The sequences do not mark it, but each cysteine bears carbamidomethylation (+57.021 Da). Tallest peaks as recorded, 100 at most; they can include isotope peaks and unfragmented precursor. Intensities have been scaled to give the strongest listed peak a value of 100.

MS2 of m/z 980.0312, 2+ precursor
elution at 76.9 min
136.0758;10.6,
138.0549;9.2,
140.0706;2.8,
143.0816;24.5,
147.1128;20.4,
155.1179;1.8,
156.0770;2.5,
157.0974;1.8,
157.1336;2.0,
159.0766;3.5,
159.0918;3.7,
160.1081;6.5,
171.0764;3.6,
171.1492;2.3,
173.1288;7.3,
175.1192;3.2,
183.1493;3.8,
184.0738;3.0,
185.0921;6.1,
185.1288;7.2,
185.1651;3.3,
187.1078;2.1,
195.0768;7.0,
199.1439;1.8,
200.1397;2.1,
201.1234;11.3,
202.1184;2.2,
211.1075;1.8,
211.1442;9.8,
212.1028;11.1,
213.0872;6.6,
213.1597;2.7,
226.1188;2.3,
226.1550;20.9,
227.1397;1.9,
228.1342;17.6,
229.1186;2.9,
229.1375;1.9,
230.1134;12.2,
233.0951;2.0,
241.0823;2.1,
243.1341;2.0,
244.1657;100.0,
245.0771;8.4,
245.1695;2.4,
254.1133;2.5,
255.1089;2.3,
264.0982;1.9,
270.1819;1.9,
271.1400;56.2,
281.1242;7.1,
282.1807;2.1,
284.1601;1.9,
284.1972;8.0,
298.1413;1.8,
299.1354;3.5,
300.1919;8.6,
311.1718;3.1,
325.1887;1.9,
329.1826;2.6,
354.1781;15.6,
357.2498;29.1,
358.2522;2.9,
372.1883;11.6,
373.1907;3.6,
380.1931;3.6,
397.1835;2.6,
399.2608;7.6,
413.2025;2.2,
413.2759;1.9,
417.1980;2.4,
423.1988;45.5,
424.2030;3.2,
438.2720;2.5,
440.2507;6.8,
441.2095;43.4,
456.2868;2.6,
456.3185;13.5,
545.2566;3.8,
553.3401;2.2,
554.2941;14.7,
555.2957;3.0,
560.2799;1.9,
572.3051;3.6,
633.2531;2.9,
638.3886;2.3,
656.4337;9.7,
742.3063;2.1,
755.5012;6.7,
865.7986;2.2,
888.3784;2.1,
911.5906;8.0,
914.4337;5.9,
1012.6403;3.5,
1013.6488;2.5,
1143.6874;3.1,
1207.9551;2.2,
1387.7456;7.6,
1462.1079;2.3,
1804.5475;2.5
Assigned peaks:
m/z 147.11: y1 +K
m/z 244.17: y2 +P
m/z 357.25: y3 +L
m/z 456.32: y4 +V
m/z 656.43: y6 +SI
m/z 755.50: y7 +V
m/z 911.59: y9 +GV
m/z 1012.64: y10 +T
m/z 1143.69: y11 +M
m/z 1387.75: y13 +DE
m/z 143.08: b1 +(+43.01)-V
m/z 271.14: b2 +Q
m/z 372.19: b3 +T
m/z 572.31: b5 +SI
m/z 226.16: y2-H2O
m/z 227.14: y2-NH3
m/z 254.11: b2-NH3
m/z 354.18: b3-H2O
m/z 441.21: b4-H2O
m/z 554.29: b5-H2O
m/z 157.10: internal GV
m/z 159.08: internal TG
m/z 171.15: internal VV-CO
m/z 173.13: internal SI-CO
m/z 183.15: internal LP-CO
m/z 185.17: internal IV-CO
m/z 187.11: internal VS
m/z 199.14: internal VV
m/z 201.12: internal SI
m/z 202.12: internal QT-CO
m/z 211.14: internal LP
m/z 212.10: internal QT-H2O
m/z 213.16: internal IV
m/z 229.12: internal ID
m/z 230.11: internal QT
m/z 233.10: internal MT
m/z 245.08: internal DE
m/z 282.18: internal VSI-H2O
m/z 300.19: internal VSI
m/z 399.26: internal VVSI
m/z 413.28: internal SIVL
m/z 417.20: internal TSID
m/z 245.17: y2 isotope
m/z 358.25: y3 isotope
m/z 373.19: b3 isotope
m/z 555.30: b5-H2O isotope
m/z 1013.65: y10 isotope
Proposed peptide: (+43.01)-VQTSIDEMTGVVSIVLPK
Conf.: highly likely, 90%
Modified residues: carbamylation on the N-terminus | Elemental formula: C85H147N21O29S | Calculated monoisotopic mass: 1958.0394 Da | Error: +4.3 ppm | Share of listed intensity explained: 68% | Cleavages seen: 13 of 17 | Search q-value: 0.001 | Order taken from the database: S4-I5, D6-E7, G10-V11, S13-I14

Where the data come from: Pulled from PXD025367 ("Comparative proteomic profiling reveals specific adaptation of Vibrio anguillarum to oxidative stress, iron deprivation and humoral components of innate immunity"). Sample conditions: organism: Vibrio anguillarum. Digestion was done with trypsin. Fragmentation: HCD; instrument: Q Exactive.